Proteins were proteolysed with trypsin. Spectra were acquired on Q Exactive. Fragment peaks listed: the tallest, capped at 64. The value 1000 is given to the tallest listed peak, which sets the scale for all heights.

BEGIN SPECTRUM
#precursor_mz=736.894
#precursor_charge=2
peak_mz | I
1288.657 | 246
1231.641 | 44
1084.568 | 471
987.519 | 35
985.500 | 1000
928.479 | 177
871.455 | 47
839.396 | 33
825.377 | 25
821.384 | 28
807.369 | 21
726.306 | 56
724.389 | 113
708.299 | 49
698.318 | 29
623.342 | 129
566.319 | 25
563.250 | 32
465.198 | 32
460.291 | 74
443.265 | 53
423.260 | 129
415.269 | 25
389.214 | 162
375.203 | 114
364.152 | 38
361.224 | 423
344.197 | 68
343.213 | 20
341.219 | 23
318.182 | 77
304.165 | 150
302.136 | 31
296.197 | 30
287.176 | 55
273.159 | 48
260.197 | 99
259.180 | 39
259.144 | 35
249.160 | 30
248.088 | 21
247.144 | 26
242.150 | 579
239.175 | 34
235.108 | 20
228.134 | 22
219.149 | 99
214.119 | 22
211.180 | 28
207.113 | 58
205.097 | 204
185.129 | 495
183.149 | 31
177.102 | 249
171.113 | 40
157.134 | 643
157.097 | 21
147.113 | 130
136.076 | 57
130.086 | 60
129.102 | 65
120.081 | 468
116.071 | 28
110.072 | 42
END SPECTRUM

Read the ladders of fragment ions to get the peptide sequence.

From precursor m/z 736.894 and charge 2+, the neutral mass comes to 1471.773 Da.

Stepping through the y ions from the C-terminus, beginning from water plus a proton (19.018):
y1 147.113: +128.095 = K
y2 260.197: +113.084 = L/I
y3 423.260: +163.063 = Y
y4 566.319: +143.059 = E(+14.02)
y5 623.342: +57.023 = G
y6 724.389: +101.047 = T
y7 871.455: +147.066 = F
y8 928.479: +57.024 = G
y9 985.500: +57.021 = G
y10 1084.568: +99.068 = V
y11 1231.641: +147.073 = F
y12 1288.657: +57.016 = G
Last y ion to MH+: 184.12 = a mass that would fit A + L/I

Start at 1.007 (a proton) and follow the b series from the N-terminus:
b2 185.129: +184.122 = a mass that would fit A + L/I
b3 242.150: +57.021 = G
b4 389.214: +147.064 = F

Reading, N- to C-terminus: (184.122 Da)GFVGGFTGE[Methyl]YLK (unresolved stretches are given as masses). Each L may be isoleucine.

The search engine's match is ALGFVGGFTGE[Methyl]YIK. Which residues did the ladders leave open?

184.122: AL, 184.121 by calculation
Peptide mass: 1471.771 Da (calculated).

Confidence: 90%
Identified fragments:
m/z 120.081: imm F
m/z 129.102: y1-H2O
m/z 130.086: y1-NH3
m/z 136.076: imm Y
m/z 147.113: y1
m/z 157.097: int. VG
m/z 157.134: a2
m/z 171.113: int. LG
m/z 177.102: int. GF-CO
m/z 185.129: b2
m/z 205.097: int. GF
m/z 214.119: int. VGG
m/z 219.149: int. FV-CO
m/z 242.150: b3
m/z 247.144: int. FV
m/z 260.197: y2
m/z 302.136: int. TGE[Methyl]
m/z 304.165: int. GFV
m/z 318.182: int. LGF
m/z 361.224: a4
m/z 364.152: int. GE[Methyl]Y
m/z 389.214: b4
m/z 423.260: y3
m/z 465.198: int. TGE[Methyl]Y
m/z 566.319: y4
m/z 623.342: y5
m/z 724.389: y6
m/z 871.455: y7
m/z 928.479: y8
m/z 985.500: y9
m/z 1084.568: y10
m/z 1231.641: y11
m/z 1288.657: y12